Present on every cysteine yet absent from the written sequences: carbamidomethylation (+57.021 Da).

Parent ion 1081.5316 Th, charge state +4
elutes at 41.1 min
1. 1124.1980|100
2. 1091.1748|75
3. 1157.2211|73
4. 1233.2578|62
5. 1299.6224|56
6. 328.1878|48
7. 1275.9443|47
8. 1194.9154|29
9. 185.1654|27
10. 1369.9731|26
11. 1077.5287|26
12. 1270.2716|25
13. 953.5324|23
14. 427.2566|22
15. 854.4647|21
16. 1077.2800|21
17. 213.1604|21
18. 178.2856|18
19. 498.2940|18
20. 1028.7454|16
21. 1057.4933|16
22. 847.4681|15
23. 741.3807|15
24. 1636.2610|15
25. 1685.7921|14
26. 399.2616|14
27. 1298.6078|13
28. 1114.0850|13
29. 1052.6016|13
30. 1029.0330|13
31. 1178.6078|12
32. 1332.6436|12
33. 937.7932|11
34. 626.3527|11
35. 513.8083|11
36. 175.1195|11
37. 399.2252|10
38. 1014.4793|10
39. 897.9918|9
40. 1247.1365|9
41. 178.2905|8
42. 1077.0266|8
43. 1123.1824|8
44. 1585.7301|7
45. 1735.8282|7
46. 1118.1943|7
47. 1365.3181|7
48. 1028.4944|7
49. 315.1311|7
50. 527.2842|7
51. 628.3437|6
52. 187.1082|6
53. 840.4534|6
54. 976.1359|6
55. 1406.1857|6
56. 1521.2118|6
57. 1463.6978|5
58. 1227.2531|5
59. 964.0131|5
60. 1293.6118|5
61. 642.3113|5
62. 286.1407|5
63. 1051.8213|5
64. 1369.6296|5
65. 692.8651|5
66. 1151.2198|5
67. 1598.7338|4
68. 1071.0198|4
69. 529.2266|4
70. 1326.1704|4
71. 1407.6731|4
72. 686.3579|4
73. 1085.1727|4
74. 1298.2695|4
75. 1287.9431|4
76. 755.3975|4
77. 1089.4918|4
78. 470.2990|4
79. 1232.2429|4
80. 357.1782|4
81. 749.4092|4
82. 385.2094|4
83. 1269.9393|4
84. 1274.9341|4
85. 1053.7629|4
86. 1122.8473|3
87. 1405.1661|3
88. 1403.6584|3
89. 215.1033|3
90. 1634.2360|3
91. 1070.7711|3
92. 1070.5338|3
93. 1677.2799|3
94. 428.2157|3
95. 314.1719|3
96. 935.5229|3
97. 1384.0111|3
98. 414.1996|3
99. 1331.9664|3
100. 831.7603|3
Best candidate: LVDVAQDLVVTEDDCGTHEGIMMTPVIEGGDVKE[Methyl]PLRDR
Conf.: low, 40%
Alternatives: LVDVAQDLVVTEDDCGTHEGIMMTPVIEGGDVKEPLR[Methyl]DR (very low, 20%); LVDVAQDLVVTEDDCGTHEGIMMTPVIEGGDVKEPLRD[Methyl]R (very low, 15%); LVDVAQDLVVTEDDCGTHEGIMMTPVIEGGDVK[Methyl]EPLRDR (very low, 10%); another sequence or form (very low, 15%)
The peaks do not settle the modification site.
Protein: DNA-directed RNA polymerase subunit beta' (rpoC, P0A8T8); Location: 800-838; Organism: Escherichia coli
Peak assignments under the best match: y1 at 175.1195, a2 at 185.1654, internal VD-28 at 187.1082, b2 at 213.1604, internal VD at 215.1033, internal DVA at 286.1407, internal VDV at 314.1719, internal AQD at 315.1311, b3 at 328.1878, internal QDL at 357.1782, internal VDVA at 385.2094, internal VIEG at 399.2252, a4 at 399.2616, internal DVAQ at 414.1996, b4 at 427.2566, internal AQDL at 428.2157, a5 at 470.2990, b5 at 498.2940, y8^2+ at 513.8083, b6 at 626.3527, y11^2+ at 628.3437, y18^3+ at 686.3579, y12^2+ at 692.8651, b7 at 741.3807, y13^2+ at 749.4092, y22^3+ at 831.7603, y15^2+ at 847.4681, b8 at 854.4647, y16^2+ at 897.9918, b9-18 at 935.5229, y25^3+ at 937.7932, b9 at 953.5324, y26^3+ at 976.1359, y27^3+ at 1014.4793, y37^4+ at 1028.4944, y37^4+ isotope at 1028.7454, y18^2+ at 1029.0330, b10 at 1052.6016, y28^3+ at 1057.4933, precursor-18^4+ at 1077.0266, precursor-17^4+ at 1077.2800, precursor-17^4+ isotope at 1077.5287, y29^3+ at 1091.1748, y20^2+ at 1114.0850, y30^3+ at 1124.1980, y31^3+ at 1157.2211, y21^2+ at 1178.6078, y32^3+ at 1194.9154, y33^3+ at 1233.2578, y22^2+ at 1247.1365, y34^3+ at 1275.9443, y35^3+ at 1299.6224, y24^2+ at 1326.1704, y36^3+ at 1332.6436, y25^2+ at 1406.1857, y26^2+ at 1463.6978, y27^2+ at 1521.2118, y28^2+ at 1585.7301, y29^2+ at 1636.2610, y30-17^2+ at 1677.2799, y30^2+ at 1685.7921

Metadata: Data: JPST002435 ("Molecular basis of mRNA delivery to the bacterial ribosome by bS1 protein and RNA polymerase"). The sample was obtained from Escherichia coli. Recorded for this sample: fraction: peptide SEC fraction 5. Peptides were produced with trypsin as the protease. Instrument used: Orbitrap Fusion Lumos. Fragmentation used: HCD.